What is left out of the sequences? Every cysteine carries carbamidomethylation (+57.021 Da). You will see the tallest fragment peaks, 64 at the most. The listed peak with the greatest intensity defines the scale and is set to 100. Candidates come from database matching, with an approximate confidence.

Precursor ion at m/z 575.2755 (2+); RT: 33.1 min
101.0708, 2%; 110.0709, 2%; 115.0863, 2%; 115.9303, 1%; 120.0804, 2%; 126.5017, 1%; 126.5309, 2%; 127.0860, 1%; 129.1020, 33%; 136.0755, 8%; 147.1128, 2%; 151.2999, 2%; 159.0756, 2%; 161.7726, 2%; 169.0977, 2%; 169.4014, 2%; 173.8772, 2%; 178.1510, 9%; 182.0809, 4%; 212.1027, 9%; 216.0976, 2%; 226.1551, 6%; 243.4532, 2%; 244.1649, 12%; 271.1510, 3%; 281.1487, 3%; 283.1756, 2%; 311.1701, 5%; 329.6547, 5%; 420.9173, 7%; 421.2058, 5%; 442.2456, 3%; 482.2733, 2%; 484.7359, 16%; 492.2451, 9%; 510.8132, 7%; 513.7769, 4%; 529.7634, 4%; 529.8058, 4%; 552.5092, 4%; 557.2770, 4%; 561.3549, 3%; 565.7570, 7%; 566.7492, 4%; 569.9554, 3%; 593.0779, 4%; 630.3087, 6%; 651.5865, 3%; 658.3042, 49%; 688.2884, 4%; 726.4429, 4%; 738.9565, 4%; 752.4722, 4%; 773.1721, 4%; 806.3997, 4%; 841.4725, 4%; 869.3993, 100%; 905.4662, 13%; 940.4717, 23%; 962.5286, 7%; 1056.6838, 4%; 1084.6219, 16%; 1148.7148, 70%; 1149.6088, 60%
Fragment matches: 110.0709 -> immonium H, 136.0755 -> immonium Y, 182.0809 -> y1, 271.1510 -> b2, 281.1487 -> y2, 311.1701 -> PNV internal, 329.6547 -> b5(2+), 484.7359 -> b8(2+), 492.2451 -> y4, 630.3087 -> a5, 658.3042 -> b5, 869.3993 -> b7
Candidate peptides:
* NRHSYPNVY	probable, 90%
Mods: none; Explained intensity: 35%; Bonds covered: 4 of 8; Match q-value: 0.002; Species: Homo sapiens; Order not fixed by the main ion series: N1-R2, H3-Y5, P6-N7

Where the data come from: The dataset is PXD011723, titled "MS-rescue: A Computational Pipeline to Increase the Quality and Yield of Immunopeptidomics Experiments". Sample from Homo sapiens. The analysis was done without digesting the sample with a protease. Which instrument? Orbitrap Fusion Lumos.